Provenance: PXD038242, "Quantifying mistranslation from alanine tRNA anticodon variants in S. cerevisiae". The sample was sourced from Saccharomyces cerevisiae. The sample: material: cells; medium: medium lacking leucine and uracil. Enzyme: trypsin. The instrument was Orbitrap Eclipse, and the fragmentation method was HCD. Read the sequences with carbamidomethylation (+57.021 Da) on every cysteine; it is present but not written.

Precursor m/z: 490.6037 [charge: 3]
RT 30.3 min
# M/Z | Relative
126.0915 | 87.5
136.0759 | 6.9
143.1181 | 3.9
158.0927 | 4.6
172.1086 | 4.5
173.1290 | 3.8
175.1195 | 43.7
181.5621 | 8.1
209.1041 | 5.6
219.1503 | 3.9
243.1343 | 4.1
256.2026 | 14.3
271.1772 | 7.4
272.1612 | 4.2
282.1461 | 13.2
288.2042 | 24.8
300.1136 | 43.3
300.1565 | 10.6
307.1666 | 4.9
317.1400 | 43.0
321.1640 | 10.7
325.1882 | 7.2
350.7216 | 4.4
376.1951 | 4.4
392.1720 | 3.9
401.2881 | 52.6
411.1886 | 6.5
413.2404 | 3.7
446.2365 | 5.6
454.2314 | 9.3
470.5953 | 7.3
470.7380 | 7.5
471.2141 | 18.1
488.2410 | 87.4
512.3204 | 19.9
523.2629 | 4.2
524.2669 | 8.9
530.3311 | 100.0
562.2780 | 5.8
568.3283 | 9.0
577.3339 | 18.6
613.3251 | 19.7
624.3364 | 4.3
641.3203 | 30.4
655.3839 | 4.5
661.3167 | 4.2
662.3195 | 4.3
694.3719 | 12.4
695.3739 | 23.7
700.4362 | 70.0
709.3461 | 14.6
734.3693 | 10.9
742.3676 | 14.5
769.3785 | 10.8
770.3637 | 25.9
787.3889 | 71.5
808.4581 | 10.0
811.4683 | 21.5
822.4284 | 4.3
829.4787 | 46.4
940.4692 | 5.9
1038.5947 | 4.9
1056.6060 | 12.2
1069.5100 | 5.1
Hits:
1. CRPGK[Acetyl]EK[Acetyl]ELIR	very likely, 90%
Mods: acetylation on K5 and acetylation on K7
Theoretical neutral mass: 1468.7820 Da
Precursor error: +4.9 ppm
Backbone bonds with an ion: 10 of 10
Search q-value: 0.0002
Species: Saccharomyces cerevisiae
Precursor neutral mass: 1468.789 Da
Order not fixed by the main ion series: none
Annotated peaks:
126.0915,imm(K(ac)-NH3)
143.1181,imm(K(ac))
158.0927,y1-NH3
175.1195,y1
243.1343,int EL
271.1772,y2-NH3
272.1612,int K[Acetyl]E-CO
282.1461,int K[Acetyl]E-H2O
288.2042,y2
300.1136,b2-NH3
300.1565,int K[Acetyl]E
317.1400,b2
321.1640,b5(2+)
325.1882,int PGK[Acetyl]
350.7216,y5(2+)
401.2881,y3
413.2404,int K[Acetyl]EL
454.2314,int PGK[Acetyl]E
470.7380,b7(2+)
471.2141,b4
512.3204,y4-H2O
530.3311,y4
568.3283,y9-H2O(2+)
577.3339,y9(2+)
613.3251,a5
624.3364,int PGK[Acetyl]EK[Acetyl]
641.3203,b5
655.3839,y10(2+)
700.4362,y5
742.3676,a6
770.3637,b6
811.4683,y6-H2O
829.4787,y6
940.4692,b7
1038.5947,y8-H2O
1056.6060,y8
1069.5100,b8